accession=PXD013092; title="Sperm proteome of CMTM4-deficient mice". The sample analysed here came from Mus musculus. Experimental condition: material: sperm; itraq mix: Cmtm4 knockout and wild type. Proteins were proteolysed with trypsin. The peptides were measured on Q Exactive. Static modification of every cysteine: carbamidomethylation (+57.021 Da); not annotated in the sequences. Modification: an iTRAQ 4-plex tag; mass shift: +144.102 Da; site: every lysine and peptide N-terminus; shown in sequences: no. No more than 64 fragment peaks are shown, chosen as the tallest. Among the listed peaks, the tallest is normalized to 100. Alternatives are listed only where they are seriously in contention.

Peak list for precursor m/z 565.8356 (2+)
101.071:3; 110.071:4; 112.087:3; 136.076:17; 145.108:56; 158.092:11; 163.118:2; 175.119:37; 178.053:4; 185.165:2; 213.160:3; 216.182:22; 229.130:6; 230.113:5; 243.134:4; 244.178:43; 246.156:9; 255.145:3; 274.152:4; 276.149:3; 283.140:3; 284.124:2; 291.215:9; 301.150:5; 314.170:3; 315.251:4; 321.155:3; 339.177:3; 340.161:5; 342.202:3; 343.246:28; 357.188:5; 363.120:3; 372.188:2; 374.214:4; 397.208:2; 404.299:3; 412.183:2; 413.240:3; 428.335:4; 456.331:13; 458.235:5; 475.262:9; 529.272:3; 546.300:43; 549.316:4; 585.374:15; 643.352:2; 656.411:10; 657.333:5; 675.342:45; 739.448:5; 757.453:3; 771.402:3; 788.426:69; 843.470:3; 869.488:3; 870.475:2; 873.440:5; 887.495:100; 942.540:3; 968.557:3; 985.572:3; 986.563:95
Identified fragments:
101.071  immonium Q
112.087  immonium R-NH3
145.108  whole tag
158.092  y1-NH3
175.119  y1
185.165  int(VL-CO)
213.160  int(VL)
216.182  a1
229.130  y2-NH3
230.113  int(TQ)
243.134  int(LE)
244.178  b1
246.156  y2
283.140  int(ATQ-H2O)
301.150  int(ATQ)
314.170  int(LEA)
315.251  a2
342.202  int(VLE)
343.246  b2
357.188  y3-NH3
372.188  int(ATQA)
374.214  y3
413.240  int(VLEA)
428.335  a3
456.331  b3
458.235  y4-NH3
475.262  y4
529.272  y5-NH3
546.300  y5
585.374  b4
656.411  b5
657.333  y6-H2O
675.342  y6
739.448  b6-H2O
757.453  b6
771.402  y7-NH3
788.426  y7
869.488  y8-H2O
870.475  y8-NH3
887.495  y8
ID: VVLEATQAR [high, 99%]
Modifications: only the fixed ones
Formula: C46[13C]3H87N14[15N]O15
Calculated monoisotopic mass: 1129.6577 Da
Bonds covered: 8 of 8
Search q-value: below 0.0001
Taxon: Mus musculus
Neutral mass: 1129.657 Da
Order not shown by the fragments: none